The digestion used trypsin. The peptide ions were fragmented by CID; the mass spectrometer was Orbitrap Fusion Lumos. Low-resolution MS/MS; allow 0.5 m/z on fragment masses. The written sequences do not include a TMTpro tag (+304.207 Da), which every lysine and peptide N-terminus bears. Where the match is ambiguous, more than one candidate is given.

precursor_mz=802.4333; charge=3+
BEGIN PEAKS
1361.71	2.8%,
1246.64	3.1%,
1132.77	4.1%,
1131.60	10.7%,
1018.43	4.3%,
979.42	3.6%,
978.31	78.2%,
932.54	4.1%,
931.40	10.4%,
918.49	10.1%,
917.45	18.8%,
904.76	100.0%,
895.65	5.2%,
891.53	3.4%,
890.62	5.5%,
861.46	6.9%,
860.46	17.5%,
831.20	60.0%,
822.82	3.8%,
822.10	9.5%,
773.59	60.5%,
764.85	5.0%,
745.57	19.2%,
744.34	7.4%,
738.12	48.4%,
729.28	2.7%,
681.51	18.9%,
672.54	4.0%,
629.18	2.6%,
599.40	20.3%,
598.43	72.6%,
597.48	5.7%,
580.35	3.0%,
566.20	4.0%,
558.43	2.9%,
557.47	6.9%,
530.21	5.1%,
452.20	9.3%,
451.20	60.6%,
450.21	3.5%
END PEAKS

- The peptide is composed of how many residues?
  16 amino acid residues.

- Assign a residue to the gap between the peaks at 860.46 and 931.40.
  The step is 70.94; alanine (A) has residue mass 71.04 and matches it.

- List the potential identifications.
  - GLNDNVTLDDLADFFK - 99%

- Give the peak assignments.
  451.20 -> y1; 598.43 -> y2; 745.57 -> y3; 860.46 -> y4; 931.40 -> y5; 917.45 -> b6; 1018.43 -> b7; 1131.60 -> b8; 566.20 -> b8 2+; 1246.64 -> b9; 1361.71 -> b10; 681.51 -> b10 2+; 738.12 -> b11 2+; 773.59 -> b12 2+; 831.20 -> b13 2+; 904.76 -> b14 2+; 978.31 -> b15 2+; 557.47 -> b8-H2O 2+; 672.54 -> b10-H2O 2+; 822.10 -> b13-H2O 2+; 895.65 -> b14-H2O 2+; 452.20 -> y1 13C; 599.40 -> y2 13C; 861.46 -> y4 13C; 918.49 -> b6 13C; 932.54 -> y5 13C; 1132.77 -> b8 13C

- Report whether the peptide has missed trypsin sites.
  No.

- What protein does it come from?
  RNA-binding protein EWS (Ewsr1, Q61545), residues 366 to 381.

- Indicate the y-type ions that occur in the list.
  y1, y2, y3, y4 and y5.